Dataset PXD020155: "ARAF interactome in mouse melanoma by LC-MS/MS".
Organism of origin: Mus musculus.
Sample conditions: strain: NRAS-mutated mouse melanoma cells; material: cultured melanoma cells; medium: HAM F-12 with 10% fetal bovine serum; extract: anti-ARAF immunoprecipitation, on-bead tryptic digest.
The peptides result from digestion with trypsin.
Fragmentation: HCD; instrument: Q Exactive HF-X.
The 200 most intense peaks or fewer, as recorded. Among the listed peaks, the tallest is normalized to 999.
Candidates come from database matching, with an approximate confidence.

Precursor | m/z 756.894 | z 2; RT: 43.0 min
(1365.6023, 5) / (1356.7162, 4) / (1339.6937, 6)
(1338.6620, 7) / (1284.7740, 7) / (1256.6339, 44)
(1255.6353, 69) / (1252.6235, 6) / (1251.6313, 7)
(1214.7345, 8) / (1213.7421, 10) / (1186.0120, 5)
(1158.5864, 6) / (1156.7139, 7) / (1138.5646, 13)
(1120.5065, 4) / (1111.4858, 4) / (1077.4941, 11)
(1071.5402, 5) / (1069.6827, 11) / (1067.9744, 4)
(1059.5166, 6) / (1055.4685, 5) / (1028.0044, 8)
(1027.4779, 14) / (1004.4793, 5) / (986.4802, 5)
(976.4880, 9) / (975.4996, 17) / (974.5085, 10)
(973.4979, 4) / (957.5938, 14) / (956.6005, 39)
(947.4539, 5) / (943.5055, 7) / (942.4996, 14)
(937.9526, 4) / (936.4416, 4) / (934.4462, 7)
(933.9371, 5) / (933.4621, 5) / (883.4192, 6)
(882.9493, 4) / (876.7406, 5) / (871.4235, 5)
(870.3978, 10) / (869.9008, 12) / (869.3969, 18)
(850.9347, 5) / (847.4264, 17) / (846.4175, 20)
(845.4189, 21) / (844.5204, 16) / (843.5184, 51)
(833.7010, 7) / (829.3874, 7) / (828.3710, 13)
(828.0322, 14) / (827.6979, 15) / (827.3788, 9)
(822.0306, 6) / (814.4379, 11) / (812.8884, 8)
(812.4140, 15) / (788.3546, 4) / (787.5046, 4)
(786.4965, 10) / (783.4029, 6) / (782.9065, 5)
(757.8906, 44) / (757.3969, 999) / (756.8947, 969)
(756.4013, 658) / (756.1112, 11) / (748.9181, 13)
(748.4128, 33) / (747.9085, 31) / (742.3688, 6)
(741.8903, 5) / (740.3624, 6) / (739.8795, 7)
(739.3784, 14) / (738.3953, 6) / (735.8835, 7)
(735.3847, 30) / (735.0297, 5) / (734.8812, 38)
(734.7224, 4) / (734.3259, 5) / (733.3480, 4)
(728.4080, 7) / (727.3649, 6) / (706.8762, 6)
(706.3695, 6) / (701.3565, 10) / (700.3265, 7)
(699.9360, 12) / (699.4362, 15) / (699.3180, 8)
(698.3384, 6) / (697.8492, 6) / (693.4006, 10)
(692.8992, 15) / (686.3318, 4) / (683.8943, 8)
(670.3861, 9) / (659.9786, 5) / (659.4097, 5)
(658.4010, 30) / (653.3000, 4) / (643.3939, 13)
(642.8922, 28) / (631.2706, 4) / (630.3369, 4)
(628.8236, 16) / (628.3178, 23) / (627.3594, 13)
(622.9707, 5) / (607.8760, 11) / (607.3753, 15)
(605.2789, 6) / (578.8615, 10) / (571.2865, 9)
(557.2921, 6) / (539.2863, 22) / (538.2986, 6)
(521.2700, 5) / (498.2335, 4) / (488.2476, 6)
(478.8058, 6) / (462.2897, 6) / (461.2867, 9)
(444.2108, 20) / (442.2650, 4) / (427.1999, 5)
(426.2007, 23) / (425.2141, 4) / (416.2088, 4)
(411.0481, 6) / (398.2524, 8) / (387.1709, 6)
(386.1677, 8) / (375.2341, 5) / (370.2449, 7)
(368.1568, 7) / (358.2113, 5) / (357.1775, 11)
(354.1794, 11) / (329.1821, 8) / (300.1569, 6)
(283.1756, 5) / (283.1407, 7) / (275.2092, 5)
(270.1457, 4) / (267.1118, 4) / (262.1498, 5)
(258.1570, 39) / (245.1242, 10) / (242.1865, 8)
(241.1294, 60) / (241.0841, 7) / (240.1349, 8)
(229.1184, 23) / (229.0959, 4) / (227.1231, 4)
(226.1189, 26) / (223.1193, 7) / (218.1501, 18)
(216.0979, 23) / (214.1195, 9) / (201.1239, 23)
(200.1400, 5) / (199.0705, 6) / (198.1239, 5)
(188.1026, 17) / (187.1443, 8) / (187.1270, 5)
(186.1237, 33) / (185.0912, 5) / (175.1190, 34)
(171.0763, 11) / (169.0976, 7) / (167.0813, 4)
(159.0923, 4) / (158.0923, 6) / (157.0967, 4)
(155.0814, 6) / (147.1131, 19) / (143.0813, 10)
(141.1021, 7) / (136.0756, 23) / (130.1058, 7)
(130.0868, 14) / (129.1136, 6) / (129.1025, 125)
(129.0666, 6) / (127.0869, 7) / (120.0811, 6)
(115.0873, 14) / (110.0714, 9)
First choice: TRPSEQLYYLSR
Reliability: very strong, 99%
Chemical formula: C67H105N19O21
Calculated mass: 1511.7732 Da
Cleavages seen: 11 of 11
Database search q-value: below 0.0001
From protein: Double-stranded RNA-binding protein Staufen homolog 1 (Stau1, Q9Z108)
Location: 397-408
Taxon: Mus musculus
Residues whose order the peaks leave open: none
Fragment annotation: imm. R = 129.1136; imm. Y = 136.0756; y1-NH3 = 158.0923; y1 = 175.1190; b2-NH3 = 241.1294; y2-NH3 = 245.1242; b2 = 258.1570; y2 = 262.1498; y3-NH3 = 358.2113; y3 = 375.2341; b4-NH3 = 425.2141; b8 2+ = 488.2476; y4-NH3 = 521.2700; y4 = 538.2986; b5 = 571.2865; y10 2+ = 628.3178; y10 2+ 13C = 628.8236; y11-NH3 2+ = 697.8492; y5 = 701.3565; y11 2+ = 706.3695; y11 2+ 13C = 706.8762; parent 2+ = 756.8947; parent 2+ 13C = 757.3969; b7 = 812.4140; y6 = 814.4379; y7 = 942.4996; y7 13C = 943.5055; b8 = 975.4996; y8 = 1071.5402; b9 = 1138.5646; y9 = 1158.5864; b10 = 1251.6313; y10 = 1255.6353; y10 13C = 1256.6339; b11 = 1338.6620